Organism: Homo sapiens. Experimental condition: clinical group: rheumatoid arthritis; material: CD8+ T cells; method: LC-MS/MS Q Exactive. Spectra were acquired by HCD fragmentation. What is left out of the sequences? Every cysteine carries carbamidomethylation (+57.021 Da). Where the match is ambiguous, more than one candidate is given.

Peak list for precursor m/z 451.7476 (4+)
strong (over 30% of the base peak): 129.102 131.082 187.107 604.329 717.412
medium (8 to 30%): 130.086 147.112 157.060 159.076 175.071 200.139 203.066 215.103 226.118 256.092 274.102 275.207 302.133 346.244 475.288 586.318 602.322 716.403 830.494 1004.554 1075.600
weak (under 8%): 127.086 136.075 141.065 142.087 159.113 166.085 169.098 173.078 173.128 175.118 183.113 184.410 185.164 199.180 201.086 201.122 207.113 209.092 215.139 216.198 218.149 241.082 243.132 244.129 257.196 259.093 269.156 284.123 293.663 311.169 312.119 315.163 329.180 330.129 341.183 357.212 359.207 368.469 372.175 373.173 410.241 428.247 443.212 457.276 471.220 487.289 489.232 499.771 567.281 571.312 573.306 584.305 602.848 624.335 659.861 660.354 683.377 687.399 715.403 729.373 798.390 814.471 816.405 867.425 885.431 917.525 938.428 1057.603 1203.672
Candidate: ASDVLDKASSLIEEAKK
Estimated confidence: almost certain, 99%
Mods: none | Error: -0.7 ppm | Explained intensity: 83% | Protein match: Talin-1 (TLN1, Q9Y490) | Residues: 1155-1171 | Taxon: Homo sapiens
Peak identities:
mz,ion
129.102,y1-H2O
604.329,y5
187.107,int. DV-CO
131.082,a2
717.412,y6
200.139,int. KA
147.112,y1
475.288,y4
159.076,b2
346.244,y3
275.207,y2
203.066,int. SD
716.403,y13^2
1004.554,y9
157.060,int. SS-H2O
586.318,y5-H2O
1075.600,y10
215.103,int. DV
130.086,y1-NH3
175.071,int. SS
256.092,b3-H2O
302.133,int. SDV
274.102,b3
830.494,y7
293.663,y5-H2O^2
457.276,y4-H2O
244.129,int. DK
359.207,y6^2
243.132,int. IE
428.247,int. LDKA
330.129,int. EEA
141.065,b2-H2O
329.180,int. EAK
659.861,y12^2
173.128,int. SL-CO
729.373,b7
917.525,y8
259.093,int. EE
373.173,b4
215.139,int. IE-CO
315.163,int. DKA
201.122,int. SL
357.212,int. LDK
257.196,y2-H2O
372.175,int. IEE
443.212,int. DVLD
284.123,int. SDV-H2O
201.086,int. EA
241.082,int. EE-H2O
183.113,int. SL-H2O
312.119,int. EEA-H2O
311.169,int. EAK-H2O